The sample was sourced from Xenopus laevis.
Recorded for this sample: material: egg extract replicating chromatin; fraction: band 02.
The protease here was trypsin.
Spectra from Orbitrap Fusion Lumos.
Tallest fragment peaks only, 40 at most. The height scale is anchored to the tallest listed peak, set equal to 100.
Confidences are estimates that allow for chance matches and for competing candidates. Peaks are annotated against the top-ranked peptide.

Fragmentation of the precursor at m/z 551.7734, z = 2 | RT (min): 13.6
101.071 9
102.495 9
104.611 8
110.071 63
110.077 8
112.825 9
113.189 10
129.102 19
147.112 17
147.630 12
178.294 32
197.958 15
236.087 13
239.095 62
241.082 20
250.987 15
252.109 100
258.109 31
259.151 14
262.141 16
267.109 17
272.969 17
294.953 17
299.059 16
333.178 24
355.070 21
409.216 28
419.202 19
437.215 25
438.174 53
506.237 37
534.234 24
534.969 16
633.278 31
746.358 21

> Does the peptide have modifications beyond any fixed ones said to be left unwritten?
No, there is none to report.

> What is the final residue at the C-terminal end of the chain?
Lysine, i.e. K.

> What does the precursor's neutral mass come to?
The value is 1101.532 Da, the product of (m/z − 1.00728) and 2.

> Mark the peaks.
y1 +K = 147.112, y2 +D = 262.141, y3 +A = 333.178, y6 +GDQ = 633.278, y7 +I = 746.358, b2 +QE = 258.109, y1-H2O = 129.102, b2-NH3 = 241.082, a1 = 101.071

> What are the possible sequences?
QEVIGDQADK (99%)

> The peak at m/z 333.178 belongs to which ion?
Identity of m/z 333.178: y3 - the last 3 residues (ADK), charge 1+.

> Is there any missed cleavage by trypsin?
No missed cleavages.

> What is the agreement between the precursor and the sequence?
The deviation from the calculated m/z of 551.7724 is +1.8 ppm.